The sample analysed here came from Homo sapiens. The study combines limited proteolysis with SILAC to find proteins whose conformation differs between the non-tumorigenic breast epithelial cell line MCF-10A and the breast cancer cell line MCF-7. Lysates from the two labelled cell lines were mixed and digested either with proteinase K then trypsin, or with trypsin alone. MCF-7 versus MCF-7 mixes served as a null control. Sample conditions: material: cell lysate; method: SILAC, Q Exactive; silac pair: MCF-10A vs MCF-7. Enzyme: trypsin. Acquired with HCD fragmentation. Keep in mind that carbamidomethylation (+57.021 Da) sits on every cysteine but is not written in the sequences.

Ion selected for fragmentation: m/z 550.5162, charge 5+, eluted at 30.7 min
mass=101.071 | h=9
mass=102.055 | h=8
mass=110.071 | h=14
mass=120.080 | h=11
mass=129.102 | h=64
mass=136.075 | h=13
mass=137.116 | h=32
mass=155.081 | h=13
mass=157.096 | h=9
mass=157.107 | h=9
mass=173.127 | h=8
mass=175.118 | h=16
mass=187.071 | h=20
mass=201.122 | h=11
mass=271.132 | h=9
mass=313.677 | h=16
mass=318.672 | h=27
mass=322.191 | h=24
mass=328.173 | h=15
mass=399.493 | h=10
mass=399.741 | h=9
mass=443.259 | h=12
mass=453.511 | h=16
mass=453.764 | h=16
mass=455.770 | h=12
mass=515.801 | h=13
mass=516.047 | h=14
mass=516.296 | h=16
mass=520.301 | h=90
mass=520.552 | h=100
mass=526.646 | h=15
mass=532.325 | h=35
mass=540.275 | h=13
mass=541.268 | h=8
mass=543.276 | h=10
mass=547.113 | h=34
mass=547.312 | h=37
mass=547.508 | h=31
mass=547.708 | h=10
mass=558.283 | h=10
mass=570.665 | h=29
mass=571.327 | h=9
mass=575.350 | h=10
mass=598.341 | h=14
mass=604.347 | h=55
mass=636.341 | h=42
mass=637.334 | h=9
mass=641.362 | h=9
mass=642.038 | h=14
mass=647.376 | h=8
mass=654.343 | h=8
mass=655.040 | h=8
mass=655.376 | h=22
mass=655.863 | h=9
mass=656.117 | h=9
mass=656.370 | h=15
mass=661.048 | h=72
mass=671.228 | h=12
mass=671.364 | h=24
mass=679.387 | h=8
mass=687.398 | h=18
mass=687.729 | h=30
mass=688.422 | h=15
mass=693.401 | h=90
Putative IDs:
#1 KGEKDIPGLTDTTVPRRLGPKRASR (90%)
Bonds covered: 9 of 24 | Protein's organism: Homo sapiens | Measured neutral mass: 2747.545 Da | Stretches of unproven order: K1-K4, T12-S24
Assigned peaks: {"y19^3+": 693.40, "y18^3+": 661.05, "y16^3+": 604.35, "p-NH3^5+ 13C": 547.31, "y14^3+": 532.33, "p-NH3^5+": 547.11, "p-NH3^5+ 13C2": 547.51, "y15^3+": 570.67, "b6": 671.36, "y1": 175.12, "y12-NH3^2+": 688.42, "y17^3+": 642.04, "b5-H2O": 540.28, "b4": 443.26, "p-NH3^5+ 13C3": 547.71, "b5": 558.28, "y1-H2O": 157.11, "b5-NH3^2+": 271.13, "b6-NH3": 654.34, "immonium E": 102.06}